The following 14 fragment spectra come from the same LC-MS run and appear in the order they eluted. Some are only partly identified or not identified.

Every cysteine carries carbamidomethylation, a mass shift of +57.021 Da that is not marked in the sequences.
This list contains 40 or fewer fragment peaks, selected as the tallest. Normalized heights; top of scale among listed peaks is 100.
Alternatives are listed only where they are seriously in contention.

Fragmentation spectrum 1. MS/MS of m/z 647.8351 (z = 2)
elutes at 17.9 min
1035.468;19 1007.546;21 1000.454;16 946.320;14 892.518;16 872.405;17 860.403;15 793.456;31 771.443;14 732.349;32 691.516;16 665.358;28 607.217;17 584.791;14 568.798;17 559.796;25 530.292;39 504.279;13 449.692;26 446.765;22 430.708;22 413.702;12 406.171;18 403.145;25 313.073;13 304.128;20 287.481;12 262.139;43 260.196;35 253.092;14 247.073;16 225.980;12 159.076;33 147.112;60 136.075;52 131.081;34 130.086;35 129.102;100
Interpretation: GDLSEDVYRIK (uncertain)
Fragment ions: 129.102 -> y1-H2O | 130.086 -> y1-NH3 | 136.075 -> Y immonium | 147.112 -> y1 | 260.196 -> y2 | 793.456 -> y6 | 1035.468 -> b9

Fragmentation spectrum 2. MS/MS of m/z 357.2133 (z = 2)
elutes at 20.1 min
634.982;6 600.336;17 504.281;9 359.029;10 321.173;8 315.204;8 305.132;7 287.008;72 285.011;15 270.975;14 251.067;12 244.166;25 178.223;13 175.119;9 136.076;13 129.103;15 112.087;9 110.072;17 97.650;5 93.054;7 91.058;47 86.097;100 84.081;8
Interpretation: IGIDAPK (uncertain)
Fragment ions: 84.081 -> K-NH3 immonium | 86.097 -> L/I immonium | 129.103 -> y1-H2O | 244.166 -> y2 | 315.204 -> y3 | 600.336 -> y6

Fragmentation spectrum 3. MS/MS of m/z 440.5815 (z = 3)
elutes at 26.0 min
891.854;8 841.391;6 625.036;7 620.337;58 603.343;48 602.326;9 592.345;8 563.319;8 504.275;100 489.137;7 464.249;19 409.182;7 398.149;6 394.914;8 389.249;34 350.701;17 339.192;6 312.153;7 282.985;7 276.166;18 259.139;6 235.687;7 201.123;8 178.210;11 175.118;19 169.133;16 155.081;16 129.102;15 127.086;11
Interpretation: KVEFQDAIITR (favoured)
Fragment ions: 175.118 -> y1 | 259.139 -> y2-NH3 | 276.166 -> y2 | 389.249 -> y3 | 504.275 -> b4

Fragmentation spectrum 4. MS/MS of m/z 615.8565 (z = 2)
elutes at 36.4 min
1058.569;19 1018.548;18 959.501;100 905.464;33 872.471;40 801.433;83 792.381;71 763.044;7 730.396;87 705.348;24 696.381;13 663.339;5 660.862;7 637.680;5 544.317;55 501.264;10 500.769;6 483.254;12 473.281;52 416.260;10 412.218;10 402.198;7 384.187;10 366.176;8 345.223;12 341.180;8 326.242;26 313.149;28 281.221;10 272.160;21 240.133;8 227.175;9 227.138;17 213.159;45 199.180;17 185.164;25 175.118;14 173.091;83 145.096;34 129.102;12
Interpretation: IVITTQESAIR (favoured)
Fragment ions: 175.118 -> y1 | 185.164 -> a2 | 213.159 -> b2 | 326.242 -> b3 | 500.769 -> y9-H2O++ | 501.264 -> y9-NH3++ | 872.471 -> b8 | 905.464 -> y8 | 1018.548 -> y9
Probable second peptide in the scan: TAVSAAWAGAGIR [z=2] - 173.091 -> b2 | 272.160 -> b3 | 345.223 -> y3 | 416.260 -> y4 | 473.281 -> y5 | 544.317 -> y6 | 730.396 -> y7 | 801.433 -> y8 | 959.501 -> y10 | 1058.569 -> y11

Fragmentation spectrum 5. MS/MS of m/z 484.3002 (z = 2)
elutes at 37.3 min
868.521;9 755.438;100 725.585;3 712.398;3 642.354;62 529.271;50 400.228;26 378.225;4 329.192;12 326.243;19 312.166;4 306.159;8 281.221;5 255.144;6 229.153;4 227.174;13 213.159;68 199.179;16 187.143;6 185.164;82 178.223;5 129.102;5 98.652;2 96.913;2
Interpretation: not identified

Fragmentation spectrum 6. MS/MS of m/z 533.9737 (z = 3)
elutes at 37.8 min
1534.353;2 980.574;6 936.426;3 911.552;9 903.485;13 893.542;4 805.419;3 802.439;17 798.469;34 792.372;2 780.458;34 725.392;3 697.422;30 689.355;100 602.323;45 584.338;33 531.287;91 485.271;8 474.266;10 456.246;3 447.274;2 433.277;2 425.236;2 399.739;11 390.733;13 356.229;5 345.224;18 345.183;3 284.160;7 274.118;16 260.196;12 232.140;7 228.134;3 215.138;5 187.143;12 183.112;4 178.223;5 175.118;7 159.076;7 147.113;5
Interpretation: LIVAVNDDASVSRLK (outside chance)
Fragment ions: 147.113 -> y1 | 260.196 -> y2 | 345.224 -> y6++ | 602.323 -> y11++

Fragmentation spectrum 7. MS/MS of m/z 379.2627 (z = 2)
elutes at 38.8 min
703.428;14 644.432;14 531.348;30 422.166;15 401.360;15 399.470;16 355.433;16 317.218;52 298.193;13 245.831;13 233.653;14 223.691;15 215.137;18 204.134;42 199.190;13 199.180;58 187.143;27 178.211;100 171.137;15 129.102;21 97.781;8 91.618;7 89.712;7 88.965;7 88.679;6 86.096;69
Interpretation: LLTILGK (favoured)
Fragment ions: 86.096 -> L/I immonium | 129.102 -> y1-H2O | 187.143 -> LT-CO internal | 199.180 -> a2 | 204.134 -> y2 | 215.137 -> LT internal | 317.218 -> y3 | 531.348 -> y5 | 644.432 -> y6

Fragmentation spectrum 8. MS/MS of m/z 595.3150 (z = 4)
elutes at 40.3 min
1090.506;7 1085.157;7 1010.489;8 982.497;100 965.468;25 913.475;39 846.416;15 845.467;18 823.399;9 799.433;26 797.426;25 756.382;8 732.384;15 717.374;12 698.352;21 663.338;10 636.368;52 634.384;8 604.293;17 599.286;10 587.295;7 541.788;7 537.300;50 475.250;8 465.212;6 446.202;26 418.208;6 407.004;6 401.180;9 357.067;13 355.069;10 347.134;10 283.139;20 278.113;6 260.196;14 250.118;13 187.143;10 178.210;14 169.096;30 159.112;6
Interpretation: EALQRGEGVLADTGALVVETGHR (uncertain)
Fragment ions: 599.286 -> y5 | 663.338 -> y13++ | 698.352 -> y6 | 797.426 -> y7 | 823.399 -> b8-H2O
Probable second peptide in the scan: AQKLEADLAELEAEGAK [z=3] - 475.250 -> y5 | 604.293 -> y6 | 717.374 -> y7 | 846.416 -> y8

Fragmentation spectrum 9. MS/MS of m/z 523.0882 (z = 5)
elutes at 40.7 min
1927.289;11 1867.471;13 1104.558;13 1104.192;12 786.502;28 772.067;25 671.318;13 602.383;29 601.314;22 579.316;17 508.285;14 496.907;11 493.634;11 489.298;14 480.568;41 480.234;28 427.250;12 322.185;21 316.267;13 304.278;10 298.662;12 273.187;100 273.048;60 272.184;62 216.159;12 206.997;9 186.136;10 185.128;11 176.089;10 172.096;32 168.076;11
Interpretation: IALNEELEKIEKPAGISNPKDFR (uncertain)
Fragment ions: 185.128 -> b2 | 322.185 -> y2 | 601.314 -> y11++ | 772.067 -> y20+++ | 1104.558 -> y10

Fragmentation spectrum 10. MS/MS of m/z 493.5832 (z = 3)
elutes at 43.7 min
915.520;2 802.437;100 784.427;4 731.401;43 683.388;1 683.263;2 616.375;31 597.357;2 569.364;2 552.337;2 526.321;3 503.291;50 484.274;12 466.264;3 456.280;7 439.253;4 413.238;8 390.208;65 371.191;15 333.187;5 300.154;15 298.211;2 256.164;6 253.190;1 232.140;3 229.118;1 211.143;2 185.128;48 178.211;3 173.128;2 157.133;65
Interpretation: no reliable match
Seems to contain ions of: ALADLLGTGR [z=2] - 185.128 -> b2 | 232.140 -> y2 | 256.164 -> b3 | 333.187 -> y3 | 371.191 -> b4 | 390.208 -> y4 | 484.274 -> b5 | 503.291 -> y5 | 597.357 -> b6 | 616.375 -> y6 | 731.401 -> y7 | 802.437 -> y8 | 915.520 -> y9

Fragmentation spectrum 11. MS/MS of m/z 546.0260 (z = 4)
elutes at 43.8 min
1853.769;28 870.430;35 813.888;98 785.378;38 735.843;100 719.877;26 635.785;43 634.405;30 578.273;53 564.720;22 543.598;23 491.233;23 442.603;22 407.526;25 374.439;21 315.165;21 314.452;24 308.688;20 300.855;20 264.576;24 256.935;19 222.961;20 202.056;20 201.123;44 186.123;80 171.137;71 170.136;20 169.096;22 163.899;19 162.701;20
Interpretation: NVEVIGVSIDSHFTHNAWR (probable)
Molecular formula: C97H145N29O29 | Error: -0.6 ppm
Fragment ions: 186.123 -> a2 | 201.123 -> SI internal | 315.165 -> a3 | 578.273 -> y9++ | 635.785 -> y10++ | 735.843 -> y12++ | 785.378 -> y13++ | 813.888 -> y14++ | 870.430 -> y15++

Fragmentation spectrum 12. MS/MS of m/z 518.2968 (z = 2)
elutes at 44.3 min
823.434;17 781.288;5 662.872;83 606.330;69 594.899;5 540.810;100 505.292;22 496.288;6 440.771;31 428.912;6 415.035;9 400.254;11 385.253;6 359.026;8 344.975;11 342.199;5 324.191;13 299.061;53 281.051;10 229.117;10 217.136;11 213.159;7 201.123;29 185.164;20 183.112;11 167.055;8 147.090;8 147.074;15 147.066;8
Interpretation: VIFFEPGVK (uncertain)
Fragment ions: 185.164 -> a2 | 213.159 -> b2 | 400.254 -> y4 | 823.434 -> y7

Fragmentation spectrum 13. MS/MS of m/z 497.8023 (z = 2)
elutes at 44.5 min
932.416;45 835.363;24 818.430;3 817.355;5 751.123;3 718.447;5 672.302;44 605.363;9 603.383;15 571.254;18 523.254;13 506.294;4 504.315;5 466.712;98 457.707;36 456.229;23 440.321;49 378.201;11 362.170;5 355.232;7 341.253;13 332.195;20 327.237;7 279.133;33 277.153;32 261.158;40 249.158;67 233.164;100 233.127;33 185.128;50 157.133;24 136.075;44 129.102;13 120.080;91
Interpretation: YLLTPIFK (favoured)
Fragment ions: 120.080 -> F immonium | 129.102 -> y1-H2O | 136.075 -> Y immonium | 249.158 -> a2 | 277.153 -> b2 | 504.315 -> y4 | 605.363 -> y5 | 718.447 -> y6
Probable second peptide in the scan: FLALLPYTDSHGR [z=3] - 261.158 -> b2 | 332.195 -> b3 | 456.229 -> y4 | 571.254 -> y5 | 672.302 -> y6 | 932.416 -> y8

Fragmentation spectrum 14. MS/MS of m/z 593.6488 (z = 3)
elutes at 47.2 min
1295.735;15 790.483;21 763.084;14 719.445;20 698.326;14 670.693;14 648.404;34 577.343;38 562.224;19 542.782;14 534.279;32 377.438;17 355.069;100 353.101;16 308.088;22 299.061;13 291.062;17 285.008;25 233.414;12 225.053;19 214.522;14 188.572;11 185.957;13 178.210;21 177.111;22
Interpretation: LGFDVNDDIAAPYIKK (uncertain)
Fragment ions: 648.404 -> y5 | 719.445 -> y6 | 790.483 -> y7

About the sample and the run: Enzyme: trypsin. MS instrument: Orbitrap Fusion Lumos | fragmentation: HCD.